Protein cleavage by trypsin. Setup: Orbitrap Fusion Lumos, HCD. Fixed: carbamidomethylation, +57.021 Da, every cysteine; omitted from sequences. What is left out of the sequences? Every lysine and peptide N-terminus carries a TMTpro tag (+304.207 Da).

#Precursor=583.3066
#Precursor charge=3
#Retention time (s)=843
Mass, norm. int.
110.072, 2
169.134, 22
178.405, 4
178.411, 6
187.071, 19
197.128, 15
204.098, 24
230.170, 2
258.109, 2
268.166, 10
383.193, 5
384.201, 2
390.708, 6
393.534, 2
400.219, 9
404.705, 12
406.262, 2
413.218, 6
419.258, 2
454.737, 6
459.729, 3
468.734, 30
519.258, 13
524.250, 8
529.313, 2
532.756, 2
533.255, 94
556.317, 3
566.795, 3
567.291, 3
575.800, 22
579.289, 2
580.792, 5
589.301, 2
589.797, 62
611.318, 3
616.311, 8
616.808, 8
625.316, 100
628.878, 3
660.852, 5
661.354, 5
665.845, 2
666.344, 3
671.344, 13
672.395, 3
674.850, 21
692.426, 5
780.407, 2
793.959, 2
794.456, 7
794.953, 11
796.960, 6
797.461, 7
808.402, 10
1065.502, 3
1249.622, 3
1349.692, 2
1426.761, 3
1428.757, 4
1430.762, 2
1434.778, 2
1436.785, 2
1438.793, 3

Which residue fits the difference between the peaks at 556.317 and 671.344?
They sit 115.027 apart, and that matches aspartate (D) (residue mass 115.027).

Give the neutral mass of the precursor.
Subtract 1.00728 from the m/z and multiply the result by 3: 1746.898 Da.

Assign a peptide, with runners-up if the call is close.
{"NHDHQEIAVPVAN": 0.99}

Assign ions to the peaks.
110.072: imm H, 169.134: int(VP-CO), 187.071: y2-NH3, 197.128: int(VP), 204.098: y2, 258.109: int(QE), 268.166: int(AVP), 383.193: y4-NH3, 400.219: y4, 404.705: b4²⁺, 419.258: b1, 459.729: b5-H2O²⁺, 468.734: b5²⁺, 524.250: b6-H2O²⁺, 533.255: b6²⁺, 556.317: b2, 580.792: b7-H2O²⁺, 589.797: b7²⁺, 616.311: b8-H2O²⁺, 616.808: b8-NH3²⁺, 625.316: b8²⁺, 665.845: b9-H2O²⁺, 666.344: b9-NH3²⁺, 671.344: b3, 674.850: b9²⁺, 780.407: a4, 808.402: b4, 1065.502: b6, 1249.622: b8

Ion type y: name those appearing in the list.
y2 and y4.

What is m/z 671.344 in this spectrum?
m/z: 671.344 | Ion: b3 | Description: the first 3 residues (NHD), charge 1+

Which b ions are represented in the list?
b1, b2, b3, b4, b5, b6, b7, b8 and b9.

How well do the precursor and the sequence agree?
The calculated value is m/z 583.3064, and the resulting error is +0.3 ppm.